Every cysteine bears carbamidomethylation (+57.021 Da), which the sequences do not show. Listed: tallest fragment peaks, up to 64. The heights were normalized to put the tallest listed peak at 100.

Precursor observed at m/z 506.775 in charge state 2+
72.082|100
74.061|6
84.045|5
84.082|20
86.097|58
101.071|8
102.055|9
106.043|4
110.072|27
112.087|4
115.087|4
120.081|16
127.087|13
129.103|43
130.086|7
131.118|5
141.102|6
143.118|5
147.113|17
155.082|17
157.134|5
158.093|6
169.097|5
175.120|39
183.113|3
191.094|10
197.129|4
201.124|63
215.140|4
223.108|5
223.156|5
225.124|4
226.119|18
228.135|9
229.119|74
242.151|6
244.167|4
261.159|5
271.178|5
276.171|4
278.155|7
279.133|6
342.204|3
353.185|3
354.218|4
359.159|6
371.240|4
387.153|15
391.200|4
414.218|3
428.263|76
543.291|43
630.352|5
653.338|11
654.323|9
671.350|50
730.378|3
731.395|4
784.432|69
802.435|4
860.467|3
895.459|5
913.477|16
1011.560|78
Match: VELQDGPVR
Est. probability: 99%
Modified residues: none
Monoisotopic mass: 1011.5349 Da
Share of listed intensity explained: 64%
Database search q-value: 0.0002
Precursor neutral mass: 1011.535 Da
Residues whose order the peaks leave open: P7-V8
Fragment annotation:
imm. V 72.082
imm. E-H2O 84.045
imm. L/I 86.097
imm. Q 101.071
imm. E 102.055
imm. R-NH3 112.087
GP-CO internal 127.087
GP internal 155.082
y1-NH3 158.093
y1 175.120
PV internal 197.129
a2 201.124
b2 229.119
LQ internal 242.151
b3 342.204
y3-NH3 354.218
y3 371.240
y4 428.263
y5 543.291
y6-H2O 653.338
y6-NH3 654.323
y6 671.350
y7 784.432
y8-H2O 895.459
y8 913.477

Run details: Organism(s): Streptomyces rimosus subsp. rimosus. Experimental condition: material: cells. The proteins underwent trypsin digestion. Tandem mass spectra were obtained on Q Exactive HF. These are deconvoluted peaks, so an ion of higher charge, the precursor included, can appear at its 1+ m/z.